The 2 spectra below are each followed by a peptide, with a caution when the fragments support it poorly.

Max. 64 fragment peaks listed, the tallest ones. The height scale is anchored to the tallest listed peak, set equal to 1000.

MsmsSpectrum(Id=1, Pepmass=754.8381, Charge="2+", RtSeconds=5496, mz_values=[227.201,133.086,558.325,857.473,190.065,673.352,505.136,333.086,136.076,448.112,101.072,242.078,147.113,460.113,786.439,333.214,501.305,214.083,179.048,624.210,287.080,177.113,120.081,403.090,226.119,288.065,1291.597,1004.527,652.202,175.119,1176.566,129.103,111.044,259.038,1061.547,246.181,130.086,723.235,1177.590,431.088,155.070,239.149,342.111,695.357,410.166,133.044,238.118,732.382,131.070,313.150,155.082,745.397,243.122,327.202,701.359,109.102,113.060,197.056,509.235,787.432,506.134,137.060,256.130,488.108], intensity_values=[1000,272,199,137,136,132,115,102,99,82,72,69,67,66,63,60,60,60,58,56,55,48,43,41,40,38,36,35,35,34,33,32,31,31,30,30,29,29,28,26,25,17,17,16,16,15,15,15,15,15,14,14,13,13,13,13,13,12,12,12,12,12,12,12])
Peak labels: 120.081 immonium F, 129.103 y1-H2O, 130.086 y1-NH3, 133.044 immonium C(cam), 147.113 y1, 190.065 a1, 226.119 internal GPA, 238.118 internal PAS-H2O, 246.181 y2, 256.130 internal PAS, 313.150 internal GPAS, 333.086 b2, 333.214 y3, 448.112 b3, 501.305 y5, 505.136 b4, 558.325 y6, 624.210 a5, 652.202 b5, 673.352 y7, 723.235 b6, 786.439 y8, 857.473 y9, 1004.527 y10, 1061.547 y11, 1291.597 y13
Ranking:
* [+57.0215]-C[+57.0215]DDGFAIDGPASVK, 0.80
* C[+57.0215]D[+57.0215]DGFAIDGPASVK, 0.10
These differ only in where the modification sits.
Species: Canis lupus

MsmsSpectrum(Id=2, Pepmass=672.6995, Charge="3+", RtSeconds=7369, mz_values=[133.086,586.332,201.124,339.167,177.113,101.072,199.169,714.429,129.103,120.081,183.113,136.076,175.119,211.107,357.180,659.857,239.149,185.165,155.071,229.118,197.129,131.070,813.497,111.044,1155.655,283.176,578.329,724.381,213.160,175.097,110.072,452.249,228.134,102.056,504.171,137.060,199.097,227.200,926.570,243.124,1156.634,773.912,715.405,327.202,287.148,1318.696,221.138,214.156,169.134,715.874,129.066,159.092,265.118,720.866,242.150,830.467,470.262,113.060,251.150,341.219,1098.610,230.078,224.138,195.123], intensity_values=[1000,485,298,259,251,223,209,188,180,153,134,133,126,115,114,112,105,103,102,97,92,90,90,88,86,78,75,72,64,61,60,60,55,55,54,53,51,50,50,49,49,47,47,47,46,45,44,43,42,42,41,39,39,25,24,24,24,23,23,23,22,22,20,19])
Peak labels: 101.072 immonium Q, 102.056 a1, 136.076 immonium Y, 175.119 y1, 185.165 internal LV-CO, 201.124 a2, 211.107 b2-H2O, 213.160 internal LV, 214.156 internal QL-CO, 228.134 internal VQ, 229.118 b2, 230.078 internal GGD, 242.150 internal QL, 283.176 internal KPG, 339.167 b3-H2O, 341.219 internal VQL, 357.180 b3, 452.249 b4-H2O, 470.262 b4, 578.329 y12(2+), 586.332 y6, 659.857 y13(2+), 714.429 y7, 715.874 b13(2+), 724.381 y14(2+), 773.912 y15(2+), 813.497 y8, 830.467 y16(2+), 926.570 y9, 1098.610 y11, 1155.655 y12, 1318.696 y13
Ranking:
* EVQLVEYGGDLVKPGGSLR, 0.75

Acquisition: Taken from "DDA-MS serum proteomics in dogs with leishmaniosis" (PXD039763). The sample was prepared from Canis lupus familiaris. Serum from healthy and Leishmania-infected dogs was pooled and processed by enrichment and fractionation to build a DDA spectral library for later SWATH-MS. Sample conditions: material: serum; extract: SCX elution 100 mM NH4HCO3. The digesting enzyme was trypsin. Acquisition instrument: Q Exactive.